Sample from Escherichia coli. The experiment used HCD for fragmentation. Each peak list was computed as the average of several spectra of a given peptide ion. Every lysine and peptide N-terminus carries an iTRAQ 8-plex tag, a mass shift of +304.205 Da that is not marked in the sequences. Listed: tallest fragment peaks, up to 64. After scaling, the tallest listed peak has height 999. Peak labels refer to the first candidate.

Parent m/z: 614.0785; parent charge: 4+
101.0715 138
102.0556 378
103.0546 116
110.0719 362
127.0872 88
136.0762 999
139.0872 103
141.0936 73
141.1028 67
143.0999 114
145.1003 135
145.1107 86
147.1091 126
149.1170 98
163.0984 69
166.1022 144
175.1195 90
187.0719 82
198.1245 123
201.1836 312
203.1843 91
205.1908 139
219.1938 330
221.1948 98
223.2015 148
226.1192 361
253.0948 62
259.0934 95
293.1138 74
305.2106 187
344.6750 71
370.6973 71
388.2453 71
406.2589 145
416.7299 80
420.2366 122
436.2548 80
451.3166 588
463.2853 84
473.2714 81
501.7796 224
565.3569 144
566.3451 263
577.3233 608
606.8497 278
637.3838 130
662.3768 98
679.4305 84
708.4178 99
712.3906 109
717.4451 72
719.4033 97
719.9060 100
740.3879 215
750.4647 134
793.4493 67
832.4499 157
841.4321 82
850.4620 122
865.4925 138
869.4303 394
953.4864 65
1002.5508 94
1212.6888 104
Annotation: 101.07 imm(Q); 102.06 imm(E); 110.07 imm(H); 136.08 imm(Y); 187.07 int(DA); 198.12 int(PQ-CO); 226.12 int(PQ); 253.09 int(HD); 293.11 int(YE); 305.21 tag ion; 406.26 b1; 436.25 int(PQPL); 451.32 y1; 463.29 b2; 501.78 y6(2+); 566.35 y2; 577.32 b3; 606.85 y8(2+); 679.43 y3; 712.39 a4; 719.40 y10(2+); 719.91 y10(2+) iso1; 740.39 b4; 750.46 y4; 841.43 a5; 865.49 y5; 869.43 b5; 1002.55 y6; 1212.69 y8
Sequences that fit:
1. TGNYEFPQPLHDALDK: confident, 99%
Mods: only the fixed ones; Cleavages seen: 13 of 15; Residues whose order the peaks leave open: P7-Q8, P9-L10